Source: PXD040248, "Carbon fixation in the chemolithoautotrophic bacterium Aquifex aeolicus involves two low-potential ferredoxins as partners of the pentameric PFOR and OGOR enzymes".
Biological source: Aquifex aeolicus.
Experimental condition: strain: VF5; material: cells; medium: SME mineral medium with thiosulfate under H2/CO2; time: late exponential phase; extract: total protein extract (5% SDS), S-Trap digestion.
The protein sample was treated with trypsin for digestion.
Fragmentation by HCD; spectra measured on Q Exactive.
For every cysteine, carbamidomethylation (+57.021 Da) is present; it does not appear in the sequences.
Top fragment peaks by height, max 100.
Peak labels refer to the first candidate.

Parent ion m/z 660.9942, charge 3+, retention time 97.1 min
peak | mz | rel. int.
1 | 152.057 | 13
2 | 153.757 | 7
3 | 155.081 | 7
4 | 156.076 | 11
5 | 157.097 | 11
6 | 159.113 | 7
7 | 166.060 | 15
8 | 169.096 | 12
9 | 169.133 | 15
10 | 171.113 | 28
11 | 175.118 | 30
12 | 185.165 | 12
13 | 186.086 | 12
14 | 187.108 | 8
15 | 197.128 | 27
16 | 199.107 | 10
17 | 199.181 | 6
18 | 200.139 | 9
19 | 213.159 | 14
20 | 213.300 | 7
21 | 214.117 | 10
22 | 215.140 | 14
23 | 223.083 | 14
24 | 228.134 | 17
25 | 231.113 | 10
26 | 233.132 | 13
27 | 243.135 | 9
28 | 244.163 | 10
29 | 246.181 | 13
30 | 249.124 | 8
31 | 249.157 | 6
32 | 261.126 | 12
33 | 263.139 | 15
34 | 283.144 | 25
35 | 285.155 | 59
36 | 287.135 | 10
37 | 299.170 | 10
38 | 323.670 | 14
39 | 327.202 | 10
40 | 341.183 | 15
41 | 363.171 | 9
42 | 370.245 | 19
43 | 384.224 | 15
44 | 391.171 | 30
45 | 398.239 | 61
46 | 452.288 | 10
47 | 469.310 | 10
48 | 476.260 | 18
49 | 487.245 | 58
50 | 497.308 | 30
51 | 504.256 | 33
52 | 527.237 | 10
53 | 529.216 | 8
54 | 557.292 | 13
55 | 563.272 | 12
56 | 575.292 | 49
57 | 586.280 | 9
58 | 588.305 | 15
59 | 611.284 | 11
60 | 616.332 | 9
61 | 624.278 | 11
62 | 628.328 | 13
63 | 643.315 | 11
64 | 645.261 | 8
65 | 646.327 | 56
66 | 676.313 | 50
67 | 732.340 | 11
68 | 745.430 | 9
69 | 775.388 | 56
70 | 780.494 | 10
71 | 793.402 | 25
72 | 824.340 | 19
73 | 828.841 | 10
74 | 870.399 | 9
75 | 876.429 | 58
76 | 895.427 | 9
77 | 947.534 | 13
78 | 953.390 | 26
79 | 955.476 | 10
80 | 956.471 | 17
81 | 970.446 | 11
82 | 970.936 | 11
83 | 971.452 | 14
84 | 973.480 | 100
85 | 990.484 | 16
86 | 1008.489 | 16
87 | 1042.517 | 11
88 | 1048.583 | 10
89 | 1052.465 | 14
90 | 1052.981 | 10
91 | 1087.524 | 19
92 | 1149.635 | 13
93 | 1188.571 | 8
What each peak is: y1 175.118 | y5 676.313 | y6 775.388 | y7 876.429 | y8 973.480 | y8++ 487.245 | y9 1087.524 | y10 1188.571 | b1 166.060 | b2 223.083 | b4 391.171 | b5 504.256 | b6 575.292 | b7 646.327 | b7++ 323.670 | b8 793.402 | b10 1008.489 | y8-H2O 955.476 | y10-NH3++ 586.280 | b10-H2O 990.484 | a5 476.260 | int(GP) 155.081 | int(PA) 169.096 | int(PT-CO) 171.113 | int(PT) 199.107 | int(VN) 214.117 | int(FT-H2O) 231.113 | int(FT) 249.124 | int(AIAA) 327.202
Best candidate: [Formyl]-HGPAIAAFTNPTVNSYHR (confidence 80%); or none of these (confidence 20%)
Measured neutral mass: 1979.961 Da